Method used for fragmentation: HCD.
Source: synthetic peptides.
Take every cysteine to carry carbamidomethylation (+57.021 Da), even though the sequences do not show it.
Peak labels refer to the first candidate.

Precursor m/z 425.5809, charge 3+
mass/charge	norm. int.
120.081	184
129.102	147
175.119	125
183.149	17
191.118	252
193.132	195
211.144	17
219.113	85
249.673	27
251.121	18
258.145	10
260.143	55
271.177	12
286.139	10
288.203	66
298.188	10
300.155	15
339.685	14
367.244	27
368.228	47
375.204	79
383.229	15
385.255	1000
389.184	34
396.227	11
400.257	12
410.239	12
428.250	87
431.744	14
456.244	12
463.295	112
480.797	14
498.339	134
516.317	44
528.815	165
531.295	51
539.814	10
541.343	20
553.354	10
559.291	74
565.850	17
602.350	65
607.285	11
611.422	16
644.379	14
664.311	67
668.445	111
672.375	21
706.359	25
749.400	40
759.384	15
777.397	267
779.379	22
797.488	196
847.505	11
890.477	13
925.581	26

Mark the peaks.
* 175.119 = y1
* 288.203 = y2
* 385.255 = y3
* 193.132 = y3 2+
* 498.339 = y4
* 249.673 = y4 2+
* 611.422 = y5
* 668.445 = y6
* 797.488 = y7
* 925.581 = y8
* 463.295 = y8 2+
* 528.815 = y9 2+
* 602.350 = y10 2+
* 219.113 = b2
* 607.285 = b5
* 664.311 = b6
* 777.397 = b7
* 890.477 = b8
* 271.177 = y2-NH3
* 367.244 = y3-H2O
* 368.228 = y3-NH3
* 759.384 = b7-H2O
* 191.118 = a2
* 749.400 = a7
* 183.149 = int. LP-CO
* 211.144 = int. LP
* 258.145 = int. KE
* 260.143 = int. MK
* 300.155 = int. EGL
* 389.184 = int. MKE
* 428.250 = int. KEGL
* 120.081 = imm. F

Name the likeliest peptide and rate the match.
AFMKEGLLPLR (99%)

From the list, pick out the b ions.
b2, b5, b6, b7 and b8.

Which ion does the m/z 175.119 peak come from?
m/z 175.119, ion y1, the last residue (R), charge 1+.

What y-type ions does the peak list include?
y1, y2, y3, y4, y5, y6, y7, y8, y9 and y10.

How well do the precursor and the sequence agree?
Expected m/z 425.5812; deviation -0.6 ppm.